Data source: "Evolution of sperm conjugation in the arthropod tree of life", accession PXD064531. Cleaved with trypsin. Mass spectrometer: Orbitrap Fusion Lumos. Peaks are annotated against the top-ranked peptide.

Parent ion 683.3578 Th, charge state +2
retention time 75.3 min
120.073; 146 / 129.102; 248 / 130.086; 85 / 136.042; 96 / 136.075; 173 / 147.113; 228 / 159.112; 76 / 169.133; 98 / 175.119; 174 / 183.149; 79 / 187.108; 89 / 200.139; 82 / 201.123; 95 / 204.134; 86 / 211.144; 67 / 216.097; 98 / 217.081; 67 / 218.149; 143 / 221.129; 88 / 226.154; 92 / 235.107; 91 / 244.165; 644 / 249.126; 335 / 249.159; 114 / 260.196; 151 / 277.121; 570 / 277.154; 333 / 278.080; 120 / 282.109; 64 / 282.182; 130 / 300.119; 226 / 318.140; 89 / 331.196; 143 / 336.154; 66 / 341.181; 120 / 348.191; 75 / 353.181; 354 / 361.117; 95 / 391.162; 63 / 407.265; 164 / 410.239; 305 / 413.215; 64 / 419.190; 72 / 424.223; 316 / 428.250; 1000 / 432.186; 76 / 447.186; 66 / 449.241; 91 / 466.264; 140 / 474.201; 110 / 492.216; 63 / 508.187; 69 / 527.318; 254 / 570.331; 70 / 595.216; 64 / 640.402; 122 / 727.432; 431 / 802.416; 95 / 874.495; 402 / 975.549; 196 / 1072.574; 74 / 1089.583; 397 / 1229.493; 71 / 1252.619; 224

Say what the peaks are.
428.25: y4
244.17: y2
277.12: b2
727.43: y7
874.50: y8
1089.58: y10
249.13: a2
410.24: y4-H2O
527.32: y5
129.10: y1-H2O
147.11: y1
1252.62: y11
975.55: y9
331.20: y3
640.40: y6
278.08: int(M[+31.9898]N)
474.20: b4-H2O
216.10: int(NT)
201.12: int(SI)
226.15: y2-H2O
235.11: int(FS)
449.24: int(TFSI)
130.09: y1-NH3
348.19: int(FSI)
1072.57: y10-NH3
336.15: int(TFS)
391.16: b3
492.22: b4

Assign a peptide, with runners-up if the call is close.
1) IM[+31.9898]NTFSIVPSPK - high, 90%

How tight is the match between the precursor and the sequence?
We calculate m/z 683.3578, so the error is 0.0 ppm.